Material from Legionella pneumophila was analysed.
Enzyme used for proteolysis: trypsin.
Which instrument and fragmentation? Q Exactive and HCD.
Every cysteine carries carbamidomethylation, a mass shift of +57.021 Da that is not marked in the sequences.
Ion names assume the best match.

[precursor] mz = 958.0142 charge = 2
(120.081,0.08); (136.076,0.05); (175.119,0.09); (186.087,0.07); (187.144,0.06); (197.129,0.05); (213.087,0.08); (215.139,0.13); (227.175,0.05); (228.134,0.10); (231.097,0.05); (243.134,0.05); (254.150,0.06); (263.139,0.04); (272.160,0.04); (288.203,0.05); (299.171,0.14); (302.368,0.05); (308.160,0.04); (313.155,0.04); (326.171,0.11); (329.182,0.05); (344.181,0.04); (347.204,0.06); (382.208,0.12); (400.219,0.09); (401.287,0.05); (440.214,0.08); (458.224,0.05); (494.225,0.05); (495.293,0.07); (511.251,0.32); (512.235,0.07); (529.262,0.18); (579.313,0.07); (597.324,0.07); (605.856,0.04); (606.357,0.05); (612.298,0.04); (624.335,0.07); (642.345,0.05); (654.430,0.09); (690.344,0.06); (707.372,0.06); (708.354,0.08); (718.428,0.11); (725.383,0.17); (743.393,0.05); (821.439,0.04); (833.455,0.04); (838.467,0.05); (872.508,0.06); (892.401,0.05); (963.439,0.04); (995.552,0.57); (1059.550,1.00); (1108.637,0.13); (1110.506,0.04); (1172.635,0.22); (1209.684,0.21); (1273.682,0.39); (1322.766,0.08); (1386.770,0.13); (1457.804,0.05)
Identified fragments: y1 +R = 175.12 | y2 +I = 288.20 | y3 +I = 401.29 | y6 +M(ox)GL = 718.43 | y7 +D = 833.46 | y9 +PE = 1059.55 | y10 +L = 1172.64 | y11 +T = 1273.68 | y12 +L = 1386.77 | y13 +A = 1457.80 | b2 +ET = 231.10 | b3 +L = 344.18 | b4 +N = 458.22 | b5 +A = 529.26 | b6 +L = 642.35 | b7 +T = 743.39 | y6-CH4SO = 654.43 | y9-CH4SO = 995.55 | y10-CH4SO = 1108.64 | y11-CH4SO = 1209.68 | y12-CH4SO = 1322.77 | b2-H2O = 213.09 | b3-H2O = 326.17 | b4-H2O = 440.21 | b5-H2O = 511.25 | b5-NH3 = 512.24 | b6-H2O = 624.34 | b7-H2O = 725.38 | b8-H2O = 838.47 | int. NA = 186.09 | int. TL-CO = 187.14 | int. TL-H2O = 197.13 | int. TL = 215.14 | int. LI = 227.18 | int. LN = 228.13 | int. LNA = 299.17 | int. TLN = 329.18 | int. TLNA = 400.22
What it could be:
* ETLNALTLPEDM(ox)GLIIR (0.99)
Mods: oxidation on M12; Formula: C83H143N21O28S; Precursor error: +0.3 ppm; Share of listed intensity explained: 78%; Bonds covered: 12 of 16; Order taken from the database: E1-T2, P9-E10, M12-L14